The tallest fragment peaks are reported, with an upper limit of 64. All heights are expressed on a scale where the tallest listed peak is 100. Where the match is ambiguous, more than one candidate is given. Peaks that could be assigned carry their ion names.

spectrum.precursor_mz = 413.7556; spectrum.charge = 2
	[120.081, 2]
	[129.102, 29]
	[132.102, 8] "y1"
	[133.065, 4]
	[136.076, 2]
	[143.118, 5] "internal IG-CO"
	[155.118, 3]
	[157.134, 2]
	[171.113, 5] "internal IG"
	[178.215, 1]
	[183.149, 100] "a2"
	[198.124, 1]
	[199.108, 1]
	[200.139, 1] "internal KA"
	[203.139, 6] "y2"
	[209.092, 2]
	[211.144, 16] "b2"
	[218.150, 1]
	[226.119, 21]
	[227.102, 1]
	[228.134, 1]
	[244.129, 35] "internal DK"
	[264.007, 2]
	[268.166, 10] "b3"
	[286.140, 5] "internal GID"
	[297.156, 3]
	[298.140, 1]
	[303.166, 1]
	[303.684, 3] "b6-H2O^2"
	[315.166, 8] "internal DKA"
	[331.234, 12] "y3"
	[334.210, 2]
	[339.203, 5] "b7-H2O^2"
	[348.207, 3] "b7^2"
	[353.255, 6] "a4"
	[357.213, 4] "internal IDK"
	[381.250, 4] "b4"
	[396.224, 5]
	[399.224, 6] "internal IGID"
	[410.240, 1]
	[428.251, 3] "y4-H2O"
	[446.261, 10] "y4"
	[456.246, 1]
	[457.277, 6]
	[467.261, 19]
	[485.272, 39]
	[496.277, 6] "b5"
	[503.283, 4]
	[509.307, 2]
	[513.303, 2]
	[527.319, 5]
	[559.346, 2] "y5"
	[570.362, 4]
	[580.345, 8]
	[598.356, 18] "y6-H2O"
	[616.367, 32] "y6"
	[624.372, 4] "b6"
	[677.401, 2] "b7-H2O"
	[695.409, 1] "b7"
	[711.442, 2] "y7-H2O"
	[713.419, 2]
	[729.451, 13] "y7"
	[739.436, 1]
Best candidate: PIGIDKAL (99%)
Modified residues: none; Elemental formula: C38H67N9O11; Calculated mass: 825.4960 Da; Error: +0.8 ppm; Intensity explained: 65%; Cleavages seen: 7 of 7; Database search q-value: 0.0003; Neutral mass: 825.497 Da; Stretches of unproven order: none

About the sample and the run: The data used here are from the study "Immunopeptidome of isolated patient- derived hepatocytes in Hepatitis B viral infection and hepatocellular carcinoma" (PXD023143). This one is from Homo sapiens. Recorded for this sample: extract: HLA-I bound peptides (immunoprecipitation). Note that the peptides were measured with no protease digestion. Spectra were recorded on Orbitrap Fusion Lumos using HCD fragmentation.